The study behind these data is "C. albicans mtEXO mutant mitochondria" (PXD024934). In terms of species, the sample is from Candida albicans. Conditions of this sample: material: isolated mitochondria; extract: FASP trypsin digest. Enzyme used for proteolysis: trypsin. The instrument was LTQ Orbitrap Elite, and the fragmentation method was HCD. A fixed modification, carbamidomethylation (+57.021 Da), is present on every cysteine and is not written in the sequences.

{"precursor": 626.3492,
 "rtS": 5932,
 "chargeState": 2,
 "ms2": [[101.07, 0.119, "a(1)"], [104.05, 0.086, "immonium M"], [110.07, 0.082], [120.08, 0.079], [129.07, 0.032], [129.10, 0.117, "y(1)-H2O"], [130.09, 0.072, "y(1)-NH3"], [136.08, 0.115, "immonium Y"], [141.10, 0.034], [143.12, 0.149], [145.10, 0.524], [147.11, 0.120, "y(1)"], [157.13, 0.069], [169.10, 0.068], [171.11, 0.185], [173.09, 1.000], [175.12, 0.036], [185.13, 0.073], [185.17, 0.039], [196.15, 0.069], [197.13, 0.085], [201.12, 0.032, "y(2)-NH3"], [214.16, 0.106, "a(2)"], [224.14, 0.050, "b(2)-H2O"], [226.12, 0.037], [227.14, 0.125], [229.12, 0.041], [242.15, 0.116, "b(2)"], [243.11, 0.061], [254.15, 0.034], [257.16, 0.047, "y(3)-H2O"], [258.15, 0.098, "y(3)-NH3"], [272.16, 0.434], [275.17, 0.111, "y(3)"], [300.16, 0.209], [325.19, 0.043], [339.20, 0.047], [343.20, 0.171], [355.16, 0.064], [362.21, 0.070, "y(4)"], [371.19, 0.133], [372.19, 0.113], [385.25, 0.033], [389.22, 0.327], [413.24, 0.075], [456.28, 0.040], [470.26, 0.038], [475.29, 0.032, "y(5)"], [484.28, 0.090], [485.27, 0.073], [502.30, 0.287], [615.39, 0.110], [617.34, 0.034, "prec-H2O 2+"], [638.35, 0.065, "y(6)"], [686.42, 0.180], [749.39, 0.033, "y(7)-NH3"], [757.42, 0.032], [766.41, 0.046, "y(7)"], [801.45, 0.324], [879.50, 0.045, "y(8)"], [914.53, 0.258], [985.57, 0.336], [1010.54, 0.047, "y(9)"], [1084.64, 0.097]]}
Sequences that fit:
1. QLMLQYLSGAK - 0.90
Modified residues: none; Elemental formula: C56H94N14O16S; Mass error: +11.6 ppm; Matched intensity: 20%; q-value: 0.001; Measured neutral mass: 1250.684 Da; Residues the ladder does not order: Q1-L2, G9-A10